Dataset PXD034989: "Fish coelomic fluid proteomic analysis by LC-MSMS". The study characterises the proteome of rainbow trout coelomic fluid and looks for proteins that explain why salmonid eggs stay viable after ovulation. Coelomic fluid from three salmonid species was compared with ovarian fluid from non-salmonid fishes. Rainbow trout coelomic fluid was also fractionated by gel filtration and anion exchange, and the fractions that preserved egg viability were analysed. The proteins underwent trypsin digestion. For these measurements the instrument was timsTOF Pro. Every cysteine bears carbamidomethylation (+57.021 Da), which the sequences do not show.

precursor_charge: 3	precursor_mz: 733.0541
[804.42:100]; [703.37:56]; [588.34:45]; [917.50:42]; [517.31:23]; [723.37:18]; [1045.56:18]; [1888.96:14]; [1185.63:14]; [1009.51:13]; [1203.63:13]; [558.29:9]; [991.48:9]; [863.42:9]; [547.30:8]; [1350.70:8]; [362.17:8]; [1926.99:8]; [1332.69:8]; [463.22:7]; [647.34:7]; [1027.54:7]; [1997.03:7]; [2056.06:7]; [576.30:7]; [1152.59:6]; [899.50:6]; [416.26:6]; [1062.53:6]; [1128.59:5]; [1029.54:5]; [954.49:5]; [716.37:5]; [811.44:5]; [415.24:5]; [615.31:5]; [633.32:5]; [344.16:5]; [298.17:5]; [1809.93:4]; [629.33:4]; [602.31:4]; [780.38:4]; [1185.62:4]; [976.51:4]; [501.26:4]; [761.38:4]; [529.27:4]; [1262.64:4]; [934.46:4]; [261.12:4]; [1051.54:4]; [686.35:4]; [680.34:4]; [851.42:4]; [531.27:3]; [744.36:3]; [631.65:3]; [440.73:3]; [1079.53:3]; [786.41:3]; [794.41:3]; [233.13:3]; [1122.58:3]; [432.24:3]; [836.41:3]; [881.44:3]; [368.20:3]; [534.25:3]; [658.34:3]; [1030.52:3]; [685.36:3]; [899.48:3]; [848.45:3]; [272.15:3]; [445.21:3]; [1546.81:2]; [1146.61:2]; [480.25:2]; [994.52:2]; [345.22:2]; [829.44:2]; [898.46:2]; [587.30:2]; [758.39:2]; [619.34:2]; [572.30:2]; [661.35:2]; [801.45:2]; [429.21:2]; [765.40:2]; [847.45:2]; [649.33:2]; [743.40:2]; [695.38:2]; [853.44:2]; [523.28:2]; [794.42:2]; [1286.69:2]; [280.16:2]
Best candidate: SLAPYTTLFGTQLTDATAAVR
Match probability: 99%
Share of listed intensity explained: 65%; Bonds covered: 13 of 20; Protein: Apolipoprotein A-Ib (LOC115163137, A0A673ZRK8)
Assignments:
345.22: y3
416.26: y4
517.31: y5
588.34: y6
703.37: y7
804.42: y8
917.50: y9
1045.56: y10
523.28: y10++
1146.61: y11
1203.63: y12
602.31: y12++
1350.70: y13
1997.03: y19
633.32: b6
847.45: b8
994.52: b9
1051.54: b10
1152.59: b11
685.36: y7-H2O
686.35: y7-NH3
786.41: y8-H2O
899.50: y9-H2O
1027.54: y10-H2O
1128.59: y11-H2O
1185.62: y12-H2O
1332.69: y13-H2O
1546.81: y15-H2O
954.49: y18-H2O++
615.31: b6-H2O
716.37: b7-H2O
829.44: b8-H2O
976.51: b9-H2O
1262.64: b12-H2O
233.13: internal-PY-CO
261.12: internal-PY
362.17: internal-PYT
463.22: internal-PYTT
576.30: internal-PYTTL
723.37: internal-PYTTLF